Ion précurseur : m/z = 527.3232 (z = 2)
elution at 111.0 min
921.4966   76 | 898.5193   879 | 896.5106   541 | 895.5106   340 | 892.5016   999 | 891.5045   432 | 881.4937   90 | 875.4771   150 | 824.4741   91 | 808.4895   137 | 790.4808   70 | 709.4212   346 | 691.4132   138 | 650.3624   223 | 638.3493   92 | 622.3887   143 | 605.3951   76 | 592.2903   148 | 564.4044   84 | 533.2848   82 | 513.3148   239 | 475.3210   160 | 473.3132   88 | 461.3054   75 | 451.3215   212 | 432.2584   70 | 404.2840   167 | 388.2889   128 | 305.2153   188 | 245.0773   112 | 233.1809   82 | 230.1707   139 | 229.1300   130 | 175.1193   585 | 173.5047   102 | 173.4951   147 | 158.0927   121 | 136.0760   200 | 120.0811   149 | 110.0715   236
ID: [TMTpro]-VAFSVAR (prob. 0.99)
Modifications: a TMTpro tag on the N-terminus
Precursor error: +1.4 ppm
Intensity explained: 31%
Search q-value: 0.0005
Protein match: Large ribosomal subunit protein uL3 (Rpl3, P27659)
Residues: 262-268
Species: Mus musculus
Measured neutral mass: 1052.632 Da
Order taken from the database: none
Peak assignments: Imm-F at 120.0811; y_1-NH3 at 158.0927; y_1 at 175.1193; y_2-NH3 at 229.1300; cleaved tag at 305.2153; b_1 at 404.2840; y_4 at 432.2584; b_2 at 475.3210; b_3 at 622.3887; y_6 at 650.3624; b_4-H2O at 691.4132; b_4 at 709.4212; b_5-H2O at 790.4808; b_5 at 808.4895

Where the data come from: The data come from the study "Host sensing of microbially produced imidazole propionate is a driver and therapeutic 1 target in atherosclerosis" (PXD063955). This sample is of Mus musculus origin. Digestion enzyme: trypsin. The peptide ions were fragmented by HCD; the mass spectrometer was Orbitrap Fusion.